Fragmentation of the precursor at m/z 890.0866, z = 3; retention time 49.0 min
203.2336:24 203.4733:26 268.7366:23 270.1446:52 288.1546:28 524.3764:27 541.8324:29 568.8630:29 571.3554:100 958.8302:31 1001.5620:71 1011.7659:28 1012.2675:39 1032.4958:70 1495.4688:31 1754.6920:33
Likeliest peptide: VTSMWGDIDDGDDFLSELTPAKGAK
Chance of being right: 60%
Neutral mass: 2667.238 Da
Explained peaks:
- y6, 571.3554
- y10, 1001.5620
- y20++, 1032.4958
- b3, 288.1546
- b3-H2O, 270.1446

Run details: Species of origin: Thermochaetoides thermophila. The sample: material: purified mitochondrial complex I. Digestion protease: trypsin. Instrument: Orbitrap Fusion Lumos (fragmentation by HCD).